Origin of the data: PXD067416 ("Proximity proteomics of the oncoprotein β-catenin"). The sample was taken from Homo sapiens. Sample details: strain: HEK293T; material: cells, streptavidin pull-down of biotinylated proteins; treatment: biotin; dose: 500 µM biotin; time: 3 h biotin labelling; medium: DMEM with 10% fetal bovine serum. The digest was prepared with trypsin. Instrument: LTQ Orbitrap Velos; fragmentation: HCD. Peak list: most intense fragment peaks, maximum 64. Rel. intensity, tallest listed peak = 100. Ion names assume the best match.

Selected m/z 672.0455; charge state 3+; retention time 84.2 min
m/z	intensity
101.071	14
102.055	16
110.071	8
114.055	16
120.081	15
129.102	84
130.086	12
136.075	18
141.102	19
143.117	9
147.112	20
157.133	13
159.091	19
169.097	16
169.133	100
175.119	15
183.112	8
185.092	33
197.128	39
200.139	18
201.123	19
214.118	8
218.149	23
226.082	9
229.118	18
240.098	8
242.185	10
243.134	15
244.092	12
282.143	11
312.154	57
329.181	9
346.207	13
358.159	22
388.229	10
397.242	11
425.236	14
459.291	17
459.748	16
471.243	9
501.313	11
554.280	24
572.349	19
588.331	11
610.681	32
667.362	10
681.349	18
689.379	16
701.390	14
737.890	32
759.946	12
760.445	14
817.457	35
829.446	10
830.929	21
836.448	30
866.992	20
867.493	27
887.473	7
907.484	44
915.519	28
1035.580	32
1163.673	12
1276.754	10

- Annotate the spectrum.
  {"101.071": "immonium Q", "102.055": "immonium E", "114.055": "b1", "120.081": "immonium F", "129.102": "y1-H2O", "130.086": "y1-NH3", "147.112": "y1", "185.092": "b2", "200.139": "y2-H2O", "201.123": "y2-NH3", "218.149": "y2", "282.143": "b3", "312.154": "internal PVD", "329.181": "y3-NH3", "346.207": "y3", "358.159": "internal DLE", "425.236": "internal PVDL", "459.291": "y4", "471.243": "internal DLEL", "554.280": "internal PVDLE", "588.331": "y5", "610.681": "y16+++", "667.362": "internal PVDLEL", "689.379": "y6", "759.946": "y13++", "760.445": "y13++ 13C", "817.457": "y14++", "836.448": "y7", "866.992": "y15++", "867.493": "y15++ 13C", "907.484": "y8", "915.519": "y16++", "1035.580": "y9", "1163.673": "y10", "1276.754": "y11"}

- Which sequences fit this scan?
  [+42.0106]-AAPVDLELKKAFTELQAK
Match probability: 99%